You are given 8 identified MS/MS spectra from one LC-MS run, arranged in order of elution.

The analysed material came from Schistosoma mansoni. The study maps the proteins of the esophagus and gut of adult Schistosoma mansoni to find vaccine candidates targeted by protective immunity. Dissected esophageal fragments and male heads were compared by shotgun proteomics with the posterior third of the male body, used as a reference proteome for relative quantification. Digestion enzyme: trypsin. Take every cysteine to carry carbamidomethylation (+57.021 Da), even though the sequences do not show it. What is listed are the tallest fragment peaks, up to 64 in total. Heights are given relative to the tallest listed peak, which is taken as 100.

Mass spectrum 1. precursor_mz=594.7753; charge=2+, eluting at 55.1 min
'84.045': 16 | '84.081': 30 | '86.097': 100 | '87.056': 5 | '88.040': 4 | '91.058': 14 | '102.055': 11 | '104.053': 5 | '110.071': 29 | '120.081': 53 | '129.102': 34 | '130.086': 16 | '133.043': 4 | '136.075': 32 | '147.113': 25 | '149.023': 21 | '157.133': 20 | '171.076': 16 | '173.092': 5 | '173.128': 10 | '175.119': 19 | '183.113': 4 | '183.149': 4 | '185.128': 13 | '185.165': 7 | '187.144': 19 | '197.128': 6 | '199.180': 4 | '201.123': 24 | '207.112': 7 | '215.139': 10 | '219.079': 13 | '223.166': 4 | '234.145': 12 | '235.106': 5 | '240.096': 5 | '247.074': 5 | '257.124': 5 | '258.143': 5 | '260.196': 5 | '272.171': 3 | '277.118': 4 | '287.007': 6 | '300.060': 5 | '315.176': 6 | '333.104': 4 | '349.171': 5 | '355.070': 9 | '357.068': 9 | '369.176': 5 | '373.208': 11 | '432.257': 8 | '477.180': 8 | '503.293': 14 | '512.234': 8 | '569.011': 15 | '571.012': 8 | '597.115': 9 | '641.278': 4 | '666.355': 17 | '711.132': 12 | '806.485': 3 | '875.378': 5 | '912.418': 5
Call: LAESFEYDSK (firm, 99%)
PTMs: none | Formula: C53H77N11O20 | Backbone bonds with an ion: 7 of 9 | Species: Schistosoma mansoni
Fragment assignments:
'84.045': 16 <immonium E-H2O> | '84.081': 30 <immonium K-NH3> | '86.097': 100 <immonium L/I> | '87.056': 5 <?> | '88.040': 4 <immonium D> | '91.058': 14 <?> | '102.055': 11 <immonium E> | '104.053': 5 <?> | '110.071': 29 <?> | '120.081': 53 <immonium F> | '129.102': 34 <y1-H2O> | '130.086': 16 <y1-NH3> | '133.043': 4 <?> | '136.075': 32 <immonium Y> | '147.113': 25 <y1> | '149.023': 21 <?> | '157.133': 20 <a2> | '171.076': 16 <?> | '173.092': 5 <?> | '173.128': 10 <?> | '175.119': 19 <?> | '183.113': 4 <?> | '183.149': 4 <?> | '185.128': 13 <b2> | '185.165': 7 <?> | '187.144': 19 <?> | '197.128': 6 <?> | '199.180': 4 <?> | '201.123': 24 <?> | '207.112': 7 <?> | '215.139': 10 <?> | '219.079': 13 <?> | '223.166': 4 <?> | '234.145': 12 <y2> | '235.106': 5 <?> | '240.096': 5 <?> | '247.074': 5 <?> | '257.124': 5 <?> | '258.143': 5 <?> | '260.196': 5 <?> | '272.171': 3 <?> | '277.118': 4 <?> | '287.007': 6 <?> | '300.060': 5 <?> | '315.176': 6 <?> | '333.104': 4 <?> | '349.171': 5 <y3> | '355.070': 9 <?> | '357.068': 9 <?> | '369.176': 5 <?> | '373.208': 11 <?> | '432.257': 8 <?> | '477.180': 8 <?> | '503.293': 14 <?> | '512.234': 8 <y4> | '569.011': 15 <?> | '571.012': 8 <?> | '597.115': 9 <?> | '641.278': 4 <y5> | '666.355': 17 <?> | '711.132': 12 <?> | '806.485': 3 <?> | '875.378': 5 <y7> | '912.418': 5 <?>

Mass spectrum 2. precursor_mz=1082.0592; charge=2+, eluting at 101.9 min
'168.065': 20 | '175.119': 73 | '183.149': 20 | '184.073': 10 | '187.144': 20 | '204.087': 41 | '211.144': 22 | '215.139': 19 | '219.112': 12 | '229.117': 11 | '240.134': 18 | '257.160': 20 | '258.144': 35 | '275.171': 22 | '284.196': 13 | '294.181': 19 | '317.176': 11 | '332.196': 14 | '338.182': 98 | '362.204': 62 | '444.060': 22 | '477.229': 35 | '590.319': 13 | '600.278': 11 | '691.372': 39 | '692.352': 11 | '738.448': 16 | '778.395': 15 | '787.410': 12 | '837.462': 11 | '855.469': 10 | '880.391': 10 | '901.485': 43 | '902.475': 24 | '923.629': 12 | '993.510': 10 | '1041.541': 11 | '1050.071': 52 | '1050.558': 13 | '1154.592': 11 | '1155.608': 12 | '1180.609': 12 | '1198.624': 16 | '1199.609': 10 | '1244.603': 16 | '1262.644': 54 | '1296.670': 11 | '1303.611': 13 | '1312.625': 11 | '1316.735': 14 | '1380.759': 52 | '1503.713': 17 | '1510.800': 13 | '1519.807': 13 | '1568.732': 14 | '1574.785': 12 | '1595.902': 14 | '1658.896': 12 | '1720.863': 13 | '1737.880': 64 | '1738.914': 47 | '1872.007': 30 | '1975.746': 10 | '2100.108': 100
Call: LDGNM[Oxidation]VVRPYTPITLDSQK (good, 90%)
PTMs: oxidation on M5 | Formula: C94H155N25O31S | Backbone bonds with an ion: 7 of 18 | Species: Schistosoma mansoni
Fragment assignments:
'168.065': 20 <?> | '175.119': 73 <?> | '183.149': 20 <?> | '184.073': 10 <?> | '187.144': 20 <?> | '204.087': 41 <?> | '211.144': 22 <?> | '215.139': 19 <?> | '219.112': 12 <?> | '229.117': 11 <b2> | '240.134': 18 <?> | '257.160': 20 <y2-H2O> | '258.144': 35 <a3> | '275.171': 22 <y2> | '284.196': 13 <?> | '294.181': 19 <?> | '317.176': 11 <?> | '332.196': 14 <?> | '338.182': 98 <?> | '362.204': 62 <y3> | '444.060': 22 <?> | '477.229': 35 <y4> | '590.319': 13 <y5> | '600.278': 11 <?> | '691.372': 39 <y6> | '692.352': 11 <?> | '738.448': 16 <?> | '778.395': 15 <b14-H2O++> | '787.410': 12 <b14++> | '837.462': 11 <b8-CH4SO> | '855.469': 10 <?> | '880.391': 10 <?> | '901.485': 43 <y8> | '902.475': 24 <?> | '923.629': 12 <?> | '993.510': 10 <?> | '1041.541': 11 <?> | '1050.071': 52 <?> | '1050.558': 13 <?> | '1154.592': 11 <?> | '1155.608': 12 <?> | '1180.609': 12 <?> | '1198.624': 16 <b11-CH4SO> | '1199.609': 10 <?> | '1244.603': 16 <b11-H2O> | '1262.644': 54 <b11> | '1296.670': 11 <?> | '1303.611': 13 <?> | '1312.625': 11 <?> | '1316.735': 14 <?> | '1380.759': 52 <?> | '1503.713': 17 <?> | '1510.800': 13 <?> | '1519.807': 13 <?> | '1568.732': 14 <?> | '1574.785': 12 <?> | '1595.902': 14 <?> | '1658.896': 12 <?> | '1720.863': 13 <?> | '1737.880': 64 <?> | '1738.914': 47 <?> | '1872.007': 30 <?> | '1975.746': 10 <?> | '2100.108': 100 <?>

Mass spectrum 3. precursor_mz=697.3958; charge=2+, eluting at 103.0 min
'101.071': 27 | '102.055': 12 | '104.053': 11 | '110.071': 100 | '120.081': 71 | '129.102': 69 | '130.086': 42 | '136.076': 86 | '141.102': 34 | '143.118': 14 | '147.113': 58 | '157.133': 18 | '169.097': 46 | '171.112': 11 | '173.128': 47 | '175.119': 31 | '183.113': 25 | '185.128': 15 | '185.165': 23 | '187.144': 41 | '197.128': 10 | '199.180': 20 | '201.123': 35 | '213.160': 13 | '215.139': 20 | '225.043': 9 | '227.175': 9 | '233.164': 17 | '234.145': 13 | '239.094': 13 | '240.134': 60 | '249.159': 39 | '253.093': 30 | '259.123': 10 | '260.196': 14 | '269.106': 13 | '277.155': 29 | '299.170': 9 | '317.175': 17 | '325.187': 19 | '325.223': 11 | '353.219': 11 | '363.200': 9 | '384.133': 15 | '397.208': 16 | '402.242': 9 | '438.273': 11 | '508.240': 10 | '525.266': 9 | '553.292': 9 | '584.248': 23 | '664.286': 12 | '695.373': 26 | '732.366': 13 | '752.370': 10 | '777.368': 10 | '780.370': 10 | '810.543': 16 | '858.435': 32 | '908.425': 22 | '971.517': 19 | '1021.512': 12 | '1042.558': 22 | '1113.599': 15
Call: SIMHDPVQILIK (firm, 99%)
PTMs: none | Formula: C63H108N16O17S | Backbone bonds with an ion: 7 of 11 | Species: Schistosoma mansoni
Fragment assignments:
'101.071': 27 <immonium Q> | '102.055': 12 <?> | '104.053': 11 <immonium M> | '110.071': 100 <immonium H> | '120.081': 71 <?> | '129.102': 69 <y1-H2O> | '130.086': 42 <y1-NH3> | '136.076': 86 <?> | '141.102': 34 <?> | '143.118': 14 <?> | '147.113': 58 <y1> | '157.133': 18 <?> | '169.097': 46 <?> | '171.112': 11 <?> | '173.128': 47 <a2> | '175.119': 31 <?> | '183.113': 25 <b2-H2O> | '185.128': 15 <?> | '185.165': 23 <?> | '187.144': 41 <?> | '197.128': 10 <?> | '199.180': 20 <?> | '201.123': 35 <b2> | '213.160': 13 <?> | '215.139': 20 <?> | '225.043': 9 <?> | '227.175': 9 <?> | '233.164': 17 <?> | '234.145': 13 <?> | '239.094': 13 <?> | '240.134': 60 <?> | '249.159': 39 <?> | '253.093': 30 <?> | '259.123': 10 <?> | '260.196': 14 <y2> | '269.106': 13 <?> | '277.155': 29 <?> | '299.170': 9 <?> | '317.175': 17 <?> | '325.187': 19 <PVQ internal> | '325.223': 11 <?> | '353.219': 11 <?> | '363.200': 9 <?> | '384.133': 15 <MHD internal> | '397.208': 16 <?> | '402.242': 9 <?> | '438.273': 11 <PVQI internal> | '508.240': 10 <?> | '525.266': 9 <?> | '553.292': 9 <?> | '584.248': 23 <b5> | '664.286': 12 <?> | '695.373': 26 <?> | '732.366': 13 <?> | '752.370': 10 <a7> | '777.368': 10 <?> | '780.370': 10 <b7> | '810.543': 16 <y7> | '858.435': 32 <?> | '908.425': 22 <b8> | '971.517': 19 <?> | '1021.512': 12 <b9> | '1042.558': 22 <?> | '1113.599': 15 <?>

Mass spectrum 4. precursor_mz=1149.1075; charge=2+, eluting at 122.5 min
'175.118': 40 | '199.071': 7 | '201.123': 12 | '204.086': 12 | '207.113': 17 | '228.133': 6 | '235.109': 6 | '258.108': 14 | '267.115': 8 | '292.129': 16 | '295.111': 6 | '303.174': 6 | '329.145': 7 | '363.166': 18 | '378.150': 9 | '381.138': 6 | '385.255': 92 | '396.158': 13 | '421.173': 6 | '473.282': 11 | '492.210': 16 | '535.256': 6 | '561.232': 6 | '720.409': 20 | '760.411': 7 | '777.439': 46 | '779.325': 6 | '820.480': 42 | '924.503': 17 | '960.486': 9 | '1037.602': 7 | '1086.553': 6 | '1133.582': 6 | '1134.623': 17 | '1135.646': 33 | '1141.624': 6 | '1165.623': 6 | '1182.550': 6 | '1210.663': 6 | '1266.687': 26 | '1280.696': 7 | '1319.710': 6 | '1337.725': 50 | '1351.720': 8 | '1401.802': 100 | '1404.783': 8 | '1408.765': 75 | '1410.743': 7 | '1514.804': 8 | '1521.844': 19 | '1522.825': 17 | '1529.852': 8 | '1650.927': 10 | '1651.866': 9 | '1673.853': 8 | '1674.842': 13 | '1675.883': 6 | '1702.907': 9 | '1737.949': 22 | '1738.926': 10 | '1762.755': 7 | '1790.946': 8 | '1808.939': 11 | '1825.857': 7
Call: YMTLSTAQPGIGGTVPHLGIQR (good, 90%)
PTMs: none | Formula: C101H165N29O30S | Backbone bonds with an ion: 8 of 21
Fragment assignments:
'175.118': 40 <y1> | '199.071': 7 <?> | '201.123': 12 <?> | '204.086': 12 <?> | '207.113': 17 <?> | '228.133': 6 <GIG internal> | '235.109': 6 <?> | '258.108': 14 <?> | '267.115': 8 <a2> | '292.129': 16 <?> | '295.111': 6 <b2> | '303.174': 6 <y2> | '329.145': 7 <?> | '363.166': 18 <?> | '378.150': 9 <b3-H2O> | '381.138': 6 <?> | '385.255': 92 <?> | '396.158': 13 <b3> | '421.173': 6 <?> | '473.282': 11 <y4> | '492.210': 16 <?> | '535.256': 6 <?> | '561.232': 6 <?> | '720.409': 20 <?> | '760.411': 7 <?> | '777.439': 46 <?> | '779.325': 6 <?> | '820.480': 42 <y7> | '924.503': 17 <?> | '960.486': 9 <?> | '1037.602': 7 <?> | '1086.553': 6 <?> | '1133.582': 6 <?> | '1134.623': 17 <?> | '1135.646': 33 <?> | '1141.624': 6 <?> | '1165.623': 6 <?> | '1182.550': 6 <?> | '1210.663': 6 <?> | '1266.687': 26 <?> | '1280.696': 7 <?> | '1319.710': 6 <?> | '1337.725': 50 <?> | '1351.720': 8 <?> | '1401.802': 100 <y14> | '1404.783': 8 <?> | '1408.765': 75 <?> | '1410.743': 7 <?> | '1514.804': 8 <?> | '1521.844': 19 <?> | '1522.825': 17 <?> | '1529.852': 8 <y15> | '1650.927': 10 <?> | '1651.866': 9 <?> | '1673.853': 8 <?> | '1674.842': 13 <?> | '1675.883': 6 <?> | '1702.907': 9 <?> | '1737.949': 22 <?> | '1738.926': 10 <?> | '1762.755': 7 <?> | '1790.946': 8 <?> | '1808.939': 11 <?> | '1825.857': 7 <?>

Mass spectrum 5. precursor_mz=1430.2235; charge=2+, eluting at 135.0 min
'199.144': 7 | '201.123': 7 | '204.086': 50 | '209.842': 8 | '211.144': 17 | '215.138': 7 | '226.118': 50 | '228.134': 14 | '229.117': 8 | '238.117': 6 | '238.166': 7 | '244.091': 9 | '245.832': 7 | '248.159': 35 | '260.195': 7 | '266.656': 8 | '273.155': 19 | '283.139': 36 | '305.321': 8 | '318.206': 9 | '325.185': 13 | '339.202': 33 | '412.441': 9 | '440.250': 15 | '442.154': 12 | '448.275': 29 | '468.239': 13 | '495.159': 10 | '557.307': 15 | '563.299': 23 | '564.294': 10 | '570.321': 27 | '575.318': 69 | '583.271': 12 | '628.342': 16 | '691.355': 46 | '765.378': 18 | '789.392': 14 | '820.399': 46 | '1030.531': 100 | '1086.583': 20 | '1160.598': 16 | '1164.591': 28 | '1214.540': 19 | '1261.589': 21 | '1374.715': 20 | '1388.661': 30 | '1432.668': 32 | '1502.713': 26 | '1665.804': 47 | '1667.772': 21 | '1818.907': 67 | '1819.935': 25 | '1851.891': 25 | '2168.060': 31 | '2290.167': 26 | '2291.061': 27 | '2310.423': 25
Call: VSGKPTPQLTWYLNDEPIEQDSITK (good, 90%)
PTMs: none | Formula: C128H199N31O43 | Backbone bonds with an ion: 8 of 24 | Species: Schistosoma mansoni
Fragment assignments:
'199.144': 7 <?> | '201.123': 7 <?> | '204.086': 50 <?> | '209.842': 8 <?> | '211.144': 17 <?> | '215.138': 7 <?> | '226.118': 50 <b3-H2O> | '228.134': 14 <?> | '229.117': 8 <?> | '238.117': 6 <?> | '238.166': 7 <?> | '244.091': 9 <?> | '245.832': 7 <?> | '248.159': 35 <y2> | '260.195': 7 <?> | '266.656': 8 <?> | '273.155': 19 <SGK internal> | '283.139': 36 <?> | '305.321': 8 <?> | '318.206': 9 <?> | '325.185': 13 <?> | '339.202': 33 <PQL internal> | '412.441': 9 <?> | '440.250': 15 <TPQL internal> | '442.154': 12 <?> | '448.275': 29 <y4> | '468.239': 13 <PIEQ internal> | '495.159': 10 <?> | '557.307': 15 <?> | '563.299': 23 <y5> | '564.294': 10 <?> | '570.321': 27 <b6> | '575.318': 69 <?> | '583.271': 12 <PIEQD internal> | '628.342': 16 <?> | '691.355': 46 <y6> | '765.378': 18 <?> | '789.392': 14 <PQLTWY internal> | '820.399': 46 <y7> | '1030.531': 100 <y9> | '1086.583': 20 <?> | '1160.598': 16 <?> | '1164.591': 28 <?> | '1214.540': 19 <?> | '1261.589': 21 <?> | '1374.715': 20 <?> | '1388.661': 30 <y12> | '1432.668': 32 <?> | '1502.713': 26 <?> | '1665.804': 47 <?> | '1667.772': 21 <?> | '1818.907': 67 <?> | '1819.935': 25 <?> | '1851.891': 25 <?> | '2168.060': 31 <?> | '2290.167': 26 <?> | '2291.061': 27 <?> | '2310.423': 25 <?>

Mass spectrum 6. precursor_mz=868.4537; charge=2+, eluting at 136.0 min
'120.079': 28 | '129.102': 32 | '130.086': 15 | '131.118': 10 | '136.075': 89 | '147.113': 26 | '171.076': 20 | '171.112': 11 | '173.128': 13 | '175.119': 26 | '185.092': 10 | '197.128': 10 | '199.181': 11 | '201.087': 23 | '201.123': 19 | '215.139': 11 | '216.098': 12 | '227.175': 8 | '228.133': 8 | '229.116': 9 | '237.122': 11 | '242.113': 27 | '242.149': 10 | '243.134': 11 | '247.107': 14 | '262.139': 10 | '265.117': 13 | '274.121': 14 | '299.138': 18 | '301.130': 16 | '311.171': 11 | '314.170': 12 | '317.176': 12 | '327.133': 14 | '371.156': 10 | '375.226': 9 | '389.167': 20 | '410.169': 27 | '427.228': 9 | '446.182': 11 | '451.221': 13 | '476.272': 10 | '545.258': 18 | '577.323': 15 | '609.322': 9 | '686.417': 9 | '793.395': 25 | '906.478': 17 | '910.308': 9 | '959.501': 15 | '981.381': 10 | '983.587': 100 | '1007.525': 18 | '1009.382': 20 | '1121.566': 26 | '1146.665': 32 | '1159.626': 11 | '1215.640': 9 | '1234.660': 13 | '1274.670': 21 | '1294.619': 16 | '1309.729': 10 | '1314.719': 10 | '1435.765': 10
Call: STAELLNTLSETTLDK (firm, 99%)
PTMs: none | Formula: C73H126N18O30 | Backbone bonds with an ion: 11 of 15 | Species: Schistosoma mansoni
Fragment assignments:
'120.079': 28 <?> | '129.102': 32 <y1-H2O> | '130.086': 15 <y1-NH3> | '131.118': 10 <?> | '136.075': 89 <?> | '147.113': 26 <y1> | '171.076': 20 <b2-H2O> | '171.112': 11 <?> | '173.128': 13 <?> | '175.119': 26 <?> | '185.092': 10 <?> | '197.128': 10 <?> | '199.181': 11 <?> | '201.087': 23 <?> | '201.123': 19 <?> | '215.139': 11 <?> | '216.098': 12 <?> | '227.175': 8 <?> | '228.133': 8 <?> | '229.116': 9 <?> | '237.122': 11 <?> | '242.113': 27 <b3-H2O> | '242.149': 10 <?> | '243.134': 11 <?> | '247.107': 14 <?> | '262.139': 10 <y2> | '265.117': 13 <?> | '274.121': 14 <?> | '299.138': 18 <?> | '301.130': 16 <?> | '311.171': 11 <?> | '314.170': 12 <AEL internal> | '317.176': 12 <?> | '327.133': 14 <?> | '371.156': 10 <b4-H2O> | '375.226': 9 <y3> | '389.167': 20 <b4> | '410.169': 27 <?> | '427.228': 9 <?> | '446.182': 11 <?> | '451.221': 13 <?> | '476.272': 10 <y4> | '545.258': 18 <?> | '577.323': 15 <y5> | '609.322': 9 <y11-NH3++> | '686.417': 9 <?> | '793.395': 25 <y7> | '906.478': 17 <y8> | '910.308': 9 <?> | '959.501': 15 <?> | '981.381': 10 <?> | '983.587': 100 <?> | '1007.525': 18 <y9> | '1009.382': 20 <?> | '1121.566': 26 <y10> | '1146.665': 32 <?> | '1159.626': 11 <?> | '1215.640': 9 <?> | '1234.660': 13 <y11> | '1274.670': 21 <?> | '1294.619': 16 <?> | '1309.729': 10 <?> | '1314.719': 10 <?> | '1435.765': 10 <?>

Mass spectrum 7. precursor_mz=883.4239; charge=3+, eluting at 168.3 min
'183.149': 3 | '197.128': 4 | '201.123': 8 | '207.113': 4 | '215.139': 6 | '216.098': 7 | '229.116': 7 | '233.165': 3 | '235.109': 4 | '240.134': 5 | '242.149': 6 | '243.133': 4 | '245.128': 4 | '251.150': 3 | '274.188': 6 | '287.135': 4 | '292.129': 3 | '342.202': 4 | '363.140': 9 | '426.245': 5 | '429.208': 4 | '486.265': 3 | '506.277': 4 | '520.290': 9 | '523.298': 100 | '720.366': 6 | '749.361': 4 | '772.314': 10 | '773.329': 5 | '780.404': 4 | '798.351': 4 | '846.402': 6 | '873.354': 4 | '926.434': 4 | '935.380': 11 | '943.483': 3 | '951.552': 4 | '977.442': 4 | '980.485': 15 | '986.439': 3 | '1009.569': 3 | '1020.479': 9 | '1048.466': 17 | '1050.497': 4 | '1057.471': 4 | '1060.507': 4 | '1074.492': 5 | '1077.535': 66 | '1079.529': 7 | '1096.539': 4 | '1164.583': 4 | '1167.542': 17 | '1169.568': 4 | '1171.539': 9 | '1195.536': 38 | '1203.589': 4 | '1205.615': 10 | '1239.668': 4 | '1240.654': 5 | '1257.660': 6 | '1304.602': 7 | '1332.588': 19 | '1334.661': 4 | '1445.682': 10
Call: AREGNEDYIFHLLTGYMDPPPGR (good, 90%)
PTMs: none | Formula: C118H174N32O36S | Backbone bonds with an ion: 8 of 22 | Species: Schistosoma mansoni
Fragment assignments:
'183.149': 3 <?> | '197.128': 4 <?> | '201.123': 8 <?> | '207.113': 4 <?> | '215.139': 6 <?> | '216.098': 7 <?> | '229.116': 7 <?> | '233.165': 3 <?> | '235.109': 4 <?> | '240.134': 5 <?> | '242.149': 6 <?> | '243.133': 4 <?> | '245.128': 4 <?> | '251.150': 3 <?> | '274.188': 6 <?> | '287.135': 4 <?> | '292.129': 3 <?> | '342.202': 4 <?> | '363.140': 9 <?> | '426.245': 5 <y4> | '429.208': 4 <?> | '486.265': 3 <?> | '506.277': 4 <y5-NH3> | '520.290': 9 <?> | '523.298': 100 <y5> | '720.366': 6 <?> | '749.361': 4 <?> | '772.314': 10 <b7> | '773.329': 5 <?> | '780.404': 4 <?> | '798.351': 4 <?> | '846.402': 6 <?> | '873.354': 4 <?> | '926.434': 4 <?> | '935.380': 11 <b8> | '943.483': 3 <?> | '951.552': 4 <?> | '977.442': 4 <?> | '980.485': 15 <?> | '986.439': 3 <?> | '1009.569': 3 <?> | '1020.479': 9 <a9> | '1048.466': 17 <b9> | '1050.497': 4 <?> | '1057.471': 4 <?> | '1060.507': 4 <?> | '1074.492': 5 <?> | '1077.535': 66 <?> | '1079.529': 7 <?> | '1096.539': 4 <?> | '1164.583': 4 <?> | '1167.542': 17 <a10> | '1169.568': 4 <?> | '1171.539': 9 <?> | '1195.536': 38 <b10> | '1203.589': 4 <y11> | '1205.615': 10 <?> | '1239.668': 4 <?> | '1240.654': 5 <?> | '1257.660': 6 <?> | '1304.602': 7 <a11> | '1332.588': 19 <b11> | '1334.661': 4 <?> | '1445.682': 10 <b12>

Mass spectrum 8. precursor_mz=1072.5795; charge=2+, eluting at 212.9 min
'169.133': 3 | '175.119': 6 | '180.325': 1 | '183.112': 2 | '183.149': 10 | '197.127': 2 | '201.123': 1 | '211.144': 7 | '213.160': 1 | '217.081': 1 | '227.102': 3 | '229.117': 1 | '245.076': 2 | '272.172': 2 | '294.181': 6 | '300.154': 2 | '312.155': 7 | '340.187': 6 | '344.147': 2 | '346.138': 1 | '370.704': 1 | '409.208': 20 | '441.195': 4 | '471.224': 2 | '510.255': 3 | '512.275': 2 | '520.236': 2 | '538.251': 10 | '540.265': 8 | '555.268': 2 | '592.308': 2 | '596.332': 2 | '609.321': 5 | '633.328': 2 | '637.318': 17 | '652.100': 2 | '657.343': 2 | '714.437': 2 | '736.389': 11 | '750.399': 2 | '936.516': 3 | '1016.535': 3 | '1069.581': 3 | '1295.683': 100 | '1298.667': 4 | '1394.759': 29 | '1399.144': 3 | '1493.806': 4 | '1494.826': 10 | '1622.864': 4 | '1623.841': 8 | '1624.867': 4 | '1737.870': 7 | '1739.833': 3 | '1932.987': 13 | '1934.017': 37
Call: LPPVDEVVPEIMVAYFGLR (good, 90%)
PTMs: none | Formula: C101H158N22O27S | Backbone bonds with an ion: 8 of 18 | Species: Schistosoma mansoni
Fragment assignments:
'169.133': 3 <PV-CO internal> | '175.119': 6 <y1> | '180.325': 1 <?> | '183.112': 2 <?> | '183.149': 10 <a2> | '197.127': 2 <PV internal> | '201.123': 1 <EV-CO internal> | '211.144': 7 <b2> | '213.160': 1 <?> | '217.081': 1 <DE-CO internal> | '227.102': 3 <PE internal> | '229.117': 1 <EV internal> | '245.076': 2 <DE internal> | '272.172': 2 <?> | '294.181': 6 <PPV internal> | '300.154': 2 <?> | '312.155': 7 <PVD internal> | '340.187': 6 <PEI internal> | '344.147': 2 <VDE internal> | '346.138': 1 <?> | '370.704': 1 <?> | '409.208': 20 <PPVD internal> | '441.195': 4 <PVDE internal> | '471.224': 2 <PEIM internal> | '510.255': 3 <?> | '512.275': 2 <?> | '520.236': 2 <?> | '538.251': 10 <PPVDE internal> | '540.265': 8 <PVDEV internal> | '555.268': 2 <?> | '592.308': 2 <?> | '596.332': 2 <?> | '609.321': 5 <?> | '633.328': 2 <b6-H2O> | '637.318': 17 <PPVDEV internal> | '652.100': 2 <?> | '657.343': 2 <?> | '714.437': 2 <?> | '736.389': 11 <?> | '750.399': 2 <b7> | '936.516': 3 <?> | '1016.535': 3 <?> | '1069.581': 3 <y9> | '1295.683': 100 <y11> | '1298.667': 4 <?> | '1394.759': 29 <y12> | '1399.144': 3 <?> | '1493.806': 4 <y13> | '1494.826': 10 <?> | '1622.864': 4 <y14> | '1623.841': 8 <?> | '1624.867': 4 <?> | '1737.870': 7 <y15> | '1739.833': 3 <?> | '1932.987': 13 <?> | '1934.017': 37 <y17>